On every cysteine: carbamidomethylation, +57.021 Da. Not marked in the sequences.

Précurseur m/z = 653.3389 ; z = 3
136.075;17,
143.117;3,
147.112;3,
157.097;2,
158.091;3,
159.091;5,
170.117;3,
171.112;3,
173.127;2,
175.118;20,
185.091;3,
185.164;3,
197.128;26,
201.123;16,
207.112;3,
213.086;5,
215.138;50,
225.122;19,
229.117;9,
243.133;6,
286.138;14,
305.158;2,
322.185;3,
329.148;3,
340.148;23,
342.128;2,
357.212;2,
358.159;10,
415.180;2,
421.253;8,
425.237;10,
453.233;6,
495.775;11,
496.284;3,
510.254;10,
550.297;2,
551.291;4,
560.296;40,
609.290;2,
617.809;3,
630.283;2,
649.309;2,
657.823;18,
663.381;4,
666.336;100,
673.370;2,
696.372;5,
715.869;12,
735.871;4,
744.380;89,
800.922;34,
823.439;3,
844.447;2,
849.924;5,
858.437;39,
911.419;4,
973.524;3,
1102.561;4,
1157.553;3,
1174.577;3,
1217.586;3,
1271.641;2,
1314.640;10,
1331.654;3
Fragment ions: 175.118 y1 +R | 322.185 y2 +F | 421.253 y3 +V | 550.297 y4 +E | 663.381 y5 +L | 495.775 y8²⁺ +NGR | 560.296 y9²⁺ +E | 617.809 y10²⁺ +D | 1331.654 y11 +P | 666.336 y11²⁺ | 715.869 y12²⁺ +V | 744.380 y13²⁺ +G | 800.922 y14²⁺ +I | 858.437 y15²⁺ +D | 243.133 b2 +EI | 358.159 b3 +D | 158.091 y1-NH3 | 305.158 y2-NH3 | 973.524 y8-NH3 | 1102.561 y9-NH3 | 551.291 y9-H2O²⁺ | 1217.586 y10-NH3 | 609.290 y10-NH3²⁺ | 1314.640 y11-NH3 | 657.823 y11-NH3²⁺ | 735.871 y13-NH3²⁺ | 849.924 y15-NH3²⁺ | 225.122 b2-H2O | 340.148 b3-H2O | 453.233 b4-H2O | 510.254 b5-H2O | 215.138 a2 | 143.117 IG-CO internal | 157.097 GV internal | 171.112 IG internal | 185.091 PD-CO internal | 197.128 VP internal | 201.123 ID-CO internal | 213.086 PD internal | 229.117 ID internal | 286.138 DIG internal | 342.128 PDE internal
Candidates, best first:
1) EIDIGVPDENGRLEVFR (0.99)
Molecular formula: C85H136N24O29; Theoretical neutral mass: 1956.9905 Da; Precursor error: +2.2 ppm; Explained intensity: 88%; Cleavages seen: 13 of 16; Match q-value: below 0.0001; Protein: Cell division cycle protein 48 (hCdc48, B5Y3R0); Species: Phaeodactylum tricornutum; Precursor neutral mass: 1956.995 Da; Order taken from the database: E1-I2, N10-R12

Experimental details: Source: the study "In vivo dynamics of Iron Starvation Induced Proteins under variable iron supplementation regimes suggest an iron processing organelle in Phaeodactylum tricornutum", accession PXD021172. This one is from Phaeodactylum tricornutum. The sample: material: cells. Digestion enzyme: trypsin. The experiment used Q Exactive Plus as its mass spectrometer.